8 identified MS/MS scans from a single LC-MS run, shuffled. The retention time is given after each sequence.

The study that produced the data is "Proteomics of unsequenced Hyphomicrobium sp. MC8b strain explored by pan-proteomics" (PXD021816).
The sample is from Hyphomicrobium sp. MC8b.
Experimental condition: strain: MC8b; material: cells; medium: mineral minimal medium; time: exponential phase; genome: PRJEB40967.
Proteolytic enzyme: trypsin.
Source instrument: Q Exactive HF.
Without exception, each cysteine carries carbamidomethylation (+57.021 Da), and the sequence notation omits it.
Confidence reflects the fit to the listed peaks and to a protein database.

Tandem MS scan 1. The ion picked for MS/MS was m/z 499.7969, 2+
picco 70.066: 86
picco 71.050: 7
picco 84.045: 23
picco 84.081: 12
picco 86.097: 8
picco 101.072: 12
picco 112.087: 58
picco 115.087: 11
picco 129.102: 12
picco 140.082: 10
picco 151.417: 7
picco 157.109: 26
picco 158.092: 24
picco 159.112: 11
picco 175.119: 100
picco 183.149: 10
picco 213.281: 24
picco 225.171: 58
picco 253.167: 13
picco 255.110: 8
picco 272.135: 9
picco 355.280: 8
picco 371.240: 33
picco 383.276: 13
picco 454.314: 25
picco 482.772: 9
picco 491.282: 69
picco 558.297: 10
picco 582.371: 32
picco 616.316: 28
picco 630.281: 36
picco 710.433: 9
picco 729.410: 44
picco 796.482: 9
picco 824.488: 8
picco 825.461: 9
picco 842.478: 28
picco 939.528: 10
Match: RLLAQQNR [high]
Interpreted peaks: 84.05 imm(Q-NH3), 86.10 imm(L/I), 101.07 imm(Q), 112.09 imm(R-NH3), 157.11 y1-H2O, 158.09 y1-NH3, 175.12 y1, 253.17 b2-NH3, 272.14 y2-NH3, 355.28 a3, 383.28 b3, 454.31 b4, 491.28 parent-NH3++, 582.37 b5, 616.32 y5, 710.43 b6, 729.41 y6, 825.46 y7-NH3, 842.48 y7
RT (min): 9.6

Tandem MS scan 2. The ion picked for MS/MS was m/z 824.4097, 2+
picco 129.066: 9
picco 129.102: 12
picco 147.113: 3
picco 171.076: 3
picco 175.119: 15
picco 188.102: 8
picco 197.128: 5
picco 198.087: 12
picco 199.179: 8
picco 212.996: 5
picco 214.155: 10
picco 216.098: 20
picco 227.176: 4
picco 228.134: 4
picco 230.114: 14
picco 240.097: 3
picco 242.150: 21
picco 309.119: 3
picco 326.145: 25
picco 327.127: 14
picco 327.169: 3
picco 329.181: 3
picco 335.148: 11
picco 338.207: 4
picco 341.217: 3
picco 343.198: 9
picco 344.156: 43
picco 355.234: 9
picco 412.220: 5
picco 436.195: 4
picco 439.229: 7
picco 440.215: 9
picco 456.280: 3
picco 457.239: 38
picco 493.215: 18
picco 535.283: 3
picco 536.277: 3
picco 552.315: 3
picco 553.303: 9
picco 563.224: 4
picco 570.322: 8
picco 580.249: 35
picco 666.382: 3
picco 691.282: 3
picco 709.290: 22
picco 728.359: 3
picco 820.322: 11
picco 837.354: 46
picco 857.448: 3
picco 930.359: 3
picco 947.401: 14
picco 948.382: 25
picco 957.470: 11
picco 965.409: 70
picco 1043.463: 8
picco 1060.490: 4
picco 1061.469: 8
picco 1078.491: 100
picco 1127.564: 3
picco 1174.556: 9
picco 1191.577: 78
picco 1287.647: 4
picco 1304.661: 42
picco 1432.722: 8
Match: NTQLLLQQESGTCR [high]
Interpreted peaks: 175.12 y1, 188.10 a2, 198.09 b2-H2O, 199.18 int LL-CO, 214.16 int QL-CO, 216.10 b2, 227.18 int LL, 230.11 int TQ, 242.15 int QL, 326.15 b3-H2O, 327.13 b3-NH3, 335.15 y2, 343.20 int TQL, 344.16 b3, 355.23 int QLL, 436.20 y3, 439.23 b4-H2O, 440.22 b4-NH3, 456.28 int TQLL, 457.24 b4, 493.22 y4, 552.32 b5-H2O, 553.30 b5-NH3, 563.22 y5-NH3, 570.32 b5, 580.25 y5, 666.38 b6-NH3, 691.28 y6-H2O, 709.29 y6, 820.32 y7-NH3, 837.35 y7, 947.40 y8-H2O, 948.38 y8-NH3, 965.41 y8, 1060.49 y9-H2O, 1061.47 y9-NH3, 1078.49 y9, 1174.56 y10-NH3, 1191.58 y10, 1287.65 y11-NH3, 1304.66 y11, 1432.72 y12
RT (min): 41.9

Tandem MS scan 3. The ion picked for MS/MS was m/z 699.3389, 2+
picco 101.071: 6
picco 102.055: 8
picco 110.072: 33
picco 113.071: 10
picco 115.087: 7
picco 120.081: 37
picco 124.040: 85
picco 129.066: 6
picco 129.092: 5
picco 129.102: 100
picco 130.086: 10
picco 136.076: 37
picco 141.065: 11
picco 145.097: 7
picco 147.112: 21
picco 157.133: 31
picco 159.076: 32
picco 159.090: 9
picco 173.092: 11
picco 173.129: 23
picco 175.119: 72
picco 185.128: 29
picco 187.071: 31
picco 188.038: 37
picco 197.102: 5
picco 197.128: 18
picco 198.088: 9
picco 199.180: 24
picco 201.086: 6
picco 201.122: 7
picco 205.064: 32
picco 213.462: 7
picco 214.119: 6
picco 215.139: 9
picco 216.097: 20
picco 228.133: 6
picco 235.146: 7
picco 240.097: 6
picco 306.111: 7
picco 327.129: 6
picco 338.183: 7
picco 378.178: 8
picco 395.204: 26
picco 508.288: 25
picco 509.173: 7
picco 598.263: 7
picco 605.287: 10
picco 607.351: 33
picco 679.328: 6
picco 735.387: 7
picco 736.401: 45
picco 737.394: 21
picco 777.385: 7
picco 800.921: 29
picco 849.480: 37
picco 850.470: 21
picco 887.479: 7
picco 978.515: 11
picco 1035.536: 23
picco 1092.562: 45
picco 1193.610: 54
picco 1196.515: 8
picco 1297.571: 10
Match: GM[Oxidation]TGGEIEVLGYR [high]
Interpreted peaks: 102.06 imm(E), 136.08 imm(Y), 141.07 b2-CH4SO, 175.12 y1, 198.09 int TGG-H2O, 205.06 b2, 216.10 int TGG, 306.11 b3, 338.18 y2, 378.18 y3-NH3, 395.20 y3, 508.29 y4, 607.35 y5, 736.40 y6, 849.48 y7, 978.52 y8, 1035.54 y9, 1092.56 y10, 1193.61 y11
RT (min): 54.6

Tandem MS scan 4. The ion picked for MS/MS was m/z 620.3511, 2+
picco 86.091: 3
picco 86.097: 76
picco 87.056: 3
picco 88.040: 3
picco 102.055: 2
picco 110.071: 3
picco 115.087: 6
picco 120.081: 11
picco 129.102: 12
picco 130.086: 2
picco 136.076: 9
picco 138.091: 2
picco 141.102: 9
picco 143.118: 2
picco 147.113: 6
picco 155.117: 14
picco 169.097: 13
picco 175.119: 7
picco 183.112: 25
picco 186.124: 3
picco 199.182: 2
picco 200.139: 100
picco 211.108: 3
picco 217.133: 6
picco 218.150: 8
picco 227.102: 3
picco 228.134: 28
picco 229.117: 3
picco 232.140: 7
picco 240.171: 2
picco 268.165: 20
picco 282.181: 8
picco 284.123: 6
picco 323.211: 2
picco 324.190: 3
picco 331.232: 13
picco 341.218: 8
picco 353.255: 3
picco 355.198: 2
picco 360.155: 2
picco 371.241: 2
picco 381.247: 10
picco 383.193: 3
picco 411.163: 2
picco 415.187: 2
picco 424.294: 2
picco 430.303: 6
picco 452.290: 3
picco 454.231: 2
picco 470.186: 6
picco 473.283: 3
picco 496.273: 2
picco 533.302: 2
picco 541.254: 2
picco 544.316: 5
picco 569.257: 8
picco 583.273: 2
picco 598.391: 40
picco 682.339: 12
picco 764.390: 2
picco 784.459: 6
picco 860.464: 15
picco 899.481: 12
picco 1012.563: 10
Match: NLLDADPAVLAK [high]
Interpreted peaks: 86.10 imm(L/I), 87.06 a1, 88.04 imm(D), 129.10 y1-H2O, 130.09 y1-NH3, 141.10 int PA-CO, 147.11 y1, 169.10 int PA, 200.14 a2, 211.11 b2-NH3, 218.15 y2, 228.13 b2, 229.12 int LD, 268.17 int PAV, 284.12 int ADP, 323.21 b3-H2O, 324.19 b3-NH3, 331.23 y3, 341.22 b3, 381.25 int PAVL, 383.19 int DPAV, 430.30 y4, 598.39 y6, 784.46 y8, 899.48 y9, 1012.56 y10
RT (min): 67.0

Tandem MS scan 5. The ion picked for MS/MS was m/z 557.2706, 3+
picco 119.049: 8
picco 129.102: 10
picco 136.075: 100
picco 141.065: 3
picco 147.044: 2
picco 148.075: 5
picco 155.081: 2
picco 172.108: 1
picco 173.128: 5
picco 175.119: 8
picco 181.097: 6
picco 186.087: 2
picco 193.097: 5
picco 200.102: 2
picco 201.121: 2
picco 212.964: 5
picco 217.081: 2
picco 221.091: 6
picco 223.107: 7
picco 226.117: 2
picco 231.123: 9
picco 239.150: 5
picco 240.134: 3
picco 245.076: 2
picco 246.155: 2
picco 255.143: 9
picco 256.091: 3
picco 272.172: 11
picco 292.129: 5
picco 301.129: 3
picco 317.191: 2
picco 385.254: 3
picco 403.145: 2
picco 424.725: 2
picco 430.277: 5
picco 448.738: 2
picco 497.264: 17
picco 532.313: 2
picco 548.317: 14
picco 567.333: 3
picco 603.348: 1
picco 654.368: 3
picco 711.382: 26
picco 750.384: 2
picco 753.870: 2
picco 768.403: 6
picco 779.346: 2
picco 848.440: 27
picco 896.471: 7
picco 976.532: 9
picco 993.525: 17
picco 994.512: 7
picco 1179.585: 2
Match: YGTDEQKHYYLPR [high]
Interpreted peaks: 136.08 imm(Y), 175.12 y1, 193.10 a2, 217.08 int TD, 221.09 b2, 245.08 int DE, 255.14 y2-NH3, 272.17 y2, 301.13 int HY, 385.25 y3, 403.15 int GTDE, 424.73 y6++, 548.32 y4, 711.38 y5, 753.87 y12++, 848.44 y6, 976.53 y7
Likely co-fragmented peptide: ISYQGEPGANSHLAAR/3 at m/z 557.61, with 201.12 b2, 246.16 y2, 317.19 y3, 430.28 y4, 567.33 y5, 654.37 y6, 896.47 y9, 993.53 y10, 1179.59 y12
RT (min): 27.1

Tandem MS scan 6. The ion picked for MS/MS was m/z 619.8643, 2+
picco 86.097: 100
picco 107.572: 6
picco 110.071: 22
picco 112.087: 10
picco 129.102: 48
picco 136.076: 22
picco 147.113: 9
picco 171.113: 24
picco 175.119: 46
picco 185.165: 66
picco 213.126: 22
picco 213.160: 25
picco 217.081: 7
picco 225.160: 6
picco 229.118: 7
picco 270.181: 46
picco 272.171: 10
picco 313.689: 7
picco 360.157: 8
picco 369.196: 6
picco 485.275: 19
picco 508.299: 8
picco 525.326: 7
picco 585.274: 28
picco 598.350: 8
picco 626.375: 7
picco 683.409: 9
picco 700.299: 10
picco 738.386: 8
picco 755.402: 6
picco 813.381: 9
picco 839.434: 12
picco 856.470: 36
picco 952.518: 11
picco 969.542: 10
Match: LGVLTETPRPR [high]
Interpreted peaks: 86.10 imm(L/I), 112.09 imm(R-NH3), 171.11 b2, 175.12 y1, 270.18 b3, 272.17 y2, 313.69 y5++, 485.28 y8++, 508.30 y4-NH3, 525.33 y4, 626.38 y5, 738.39 y6-NH3, 839.43 y7-NH3, 856.47 y7, 952.52 y8-NH3, 969.54 y8
Likely co-fragmented peptide: VIVKGEGPYVIDSEGHR/3 at m/z 619.00, with 213.16 b2, 369.20 y3, 585.27 y5, 683.41 b7, 700.30 y6, 813.38 y7
RT (min): 32.8

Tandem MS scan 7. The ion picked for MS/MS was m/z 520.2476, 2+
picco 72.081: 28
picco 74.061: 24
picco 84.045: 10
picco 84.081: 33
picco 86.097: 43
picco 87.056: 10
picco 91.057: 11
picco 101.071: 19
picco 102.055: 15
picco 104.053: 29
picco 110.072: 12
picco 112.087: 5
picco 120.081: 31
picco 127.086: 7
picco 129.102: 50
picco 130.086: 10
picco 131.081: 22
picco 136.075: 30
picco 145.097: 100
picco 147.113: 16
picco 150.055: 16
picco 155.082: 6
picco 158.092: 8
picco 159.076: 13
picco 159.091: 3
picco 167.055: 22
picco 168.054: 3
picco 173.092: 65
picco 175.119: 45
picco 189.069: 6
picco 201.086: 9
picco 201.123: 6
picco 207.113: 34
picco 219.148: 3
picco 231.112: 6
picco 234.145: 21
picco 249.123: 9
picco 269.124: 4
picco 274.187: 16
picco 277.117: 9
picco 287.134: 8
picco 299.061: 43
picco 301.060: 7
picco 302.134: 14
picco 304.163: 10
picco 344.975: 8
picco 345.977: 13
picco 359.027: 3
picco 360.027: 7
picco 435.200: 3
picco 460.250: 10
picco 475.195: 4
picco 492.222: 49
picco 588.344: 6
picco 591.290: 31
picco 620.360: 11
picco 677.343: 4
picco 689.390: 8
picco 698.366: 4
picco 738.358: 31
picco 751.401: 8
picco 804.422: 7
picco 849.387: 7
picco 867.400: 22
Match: TAEFVGMER [high]
Interpreted peaks: 72.08 imm(V), 74.06 a1, 84.05 imm(E-H2O), 102.06 imm(E), 104.05 imm(M), 112.09 imm(R-NH3), 120.08 imm(F), 145.10 a2, 155.08 b2-H2O, 158.09 y1-NH3, 173.09 b2, 175.12 y1, 189.07 int GM, 201.09 int AE, 249.12 int EF-CO, 277.12 int EF, 287.13 y2-NH3, 302.13 b3, 304.16 y2, 435.20 y3, 475.20 y4-NH3, 492.22 y4, 591.29 y5, 738.36 y6, 849.39 y7-H2O, 867.40 y7
RT (min): 38.0

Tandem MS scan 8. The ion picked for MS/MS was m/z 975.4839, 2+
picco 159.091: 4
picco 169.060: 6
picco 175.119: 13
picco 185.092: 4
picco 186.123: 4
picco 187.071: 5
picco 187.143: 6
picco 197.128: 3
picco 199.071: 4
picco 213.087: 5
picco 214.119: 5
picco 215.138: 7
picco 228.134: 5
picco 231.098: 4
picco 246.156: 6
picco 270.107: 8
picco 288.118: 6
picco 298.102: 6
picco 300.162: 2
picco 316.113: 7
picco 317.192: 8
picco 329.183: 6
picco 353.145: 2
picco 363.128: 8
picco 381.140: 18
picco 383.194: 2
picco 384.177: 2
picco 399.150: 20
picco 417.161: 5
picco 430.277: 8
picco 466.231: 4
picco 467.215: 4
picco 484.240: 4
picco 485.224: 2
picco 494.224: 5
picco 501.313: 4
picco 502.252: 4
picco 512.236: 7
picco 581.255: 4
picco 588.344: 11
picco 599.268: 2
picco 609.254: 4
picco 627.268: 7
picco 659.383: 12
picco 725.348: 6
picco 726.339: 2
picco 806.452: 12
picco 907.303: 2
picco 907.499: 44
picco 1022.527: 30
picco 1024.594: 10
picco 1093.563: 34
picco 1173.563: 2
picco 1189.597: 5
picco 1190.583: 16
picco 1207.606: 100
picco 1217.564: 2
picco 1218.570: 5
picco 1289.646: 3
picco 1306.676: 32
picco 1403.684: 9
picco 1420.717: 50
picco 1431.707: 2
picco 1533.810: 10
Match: EGETLNVNADTFASALAAR [high]
Interpreted peaks: 169.06 b2-H2O, 175.12 y1, 186.12 int NV-CO, 187.07 b2, 187.14 int TL-CO, 197.13 int TL-H2O, 213.09 int ET-H2O, 214.12 int NV, 215.14 int TL, 228.13 int LN, 231.10 int ET, 246.16 y2, 288.12 a3, 298.10 b3-H2O, 316.11 b3, 317.19 y3, 329.18 int TLN, 399.15 b4-H2O, 417.16 b4, 430.28 y4, 501.31 y5, 512.24 b5-H2O, 588.34 y6, 627.27 b6-NH3, 659.38 y7, 725.35 b7-H2O, 806.45 y8, 907.50 y9, 1022.53 y10, 1093.56 y11, 1189.60 y12-H2O, 1190.58 y12-NH3, 1207.61 y12, 1289.65 y13-NH3, 1306.68 y13, 1403.68 y14-NH3, 1420.72 y14, 1533.81 y15
RT (min): 79.1